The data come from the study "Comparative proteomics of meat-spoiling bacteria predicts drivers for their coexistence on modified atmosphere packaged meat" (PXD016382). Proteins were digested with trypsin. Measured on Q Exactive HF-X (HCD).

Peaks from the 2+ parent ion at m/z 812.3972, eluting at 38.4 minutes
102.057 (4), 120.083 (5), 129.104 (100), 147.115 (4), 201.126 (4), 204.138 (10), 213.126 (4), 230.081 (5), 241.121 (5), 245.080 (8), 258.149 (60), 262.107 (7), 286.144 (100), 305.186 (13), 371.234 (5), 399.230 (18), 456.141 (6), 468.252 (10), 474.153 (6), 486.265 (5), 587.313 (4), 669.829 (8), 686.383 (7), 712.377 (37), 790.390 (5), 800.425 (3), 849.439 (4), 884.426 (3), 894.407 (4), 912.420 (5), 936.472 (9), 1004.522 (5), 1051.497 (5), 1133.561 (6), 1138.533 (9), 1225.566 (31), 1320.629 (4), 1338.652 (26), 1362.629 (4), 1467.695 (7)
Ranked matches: {"[Carbamidomethyl]-VEISSDSHPFYTGK": "85%"}
Modified residues: carbamidomethylation on the N-terminus; Elemental formula: C72H106N18O25; Calculated monoisotopic mass: 1622.7577 Da; Precursor mass error: +13.7 ppm; Intensity explained: 86%; Bonds covered: 12 of 13; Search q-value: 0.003; Observed mass: 1622.780 Da; Stretches of unproven order: P9-F10
Interpreted peaks:
102.057 4 imm E
120.083 5 imm F
129.104 100 a1
147.115 4 y1
201.126 4 int IS
204.138 10 y2
213.126 4 n/a
230.081 5 n/a
241.121 5 n/a
245.080 8 n/a
258.149 60 a2
262.107 7 n/a
286.144 100 b2
305.186 13 y3
371.234 5 a3
399.230 18 b3
456.141 6 n/a
468.252 10 y4
474.153 6 n/a
486.265 5 b4
587.313 4 n/a
669.829 8 y12++
686.383 7 n/a
712.377 37 y6
790.390 5 n/a
800.425 3 n/a
849.439 4 y7
884.426 3 a8
894.407 4 b8-H2O
912.420 5 b8
936.472 9 y8
1004.522 5 n/a
1051.497 5 y9
1133.561 6 n/a
1138.533 9 y10
1225.566 31 y11
1320.629 4 n/a
1338.652 26 y12
1362.629 4 n/a
1467.695 7 y13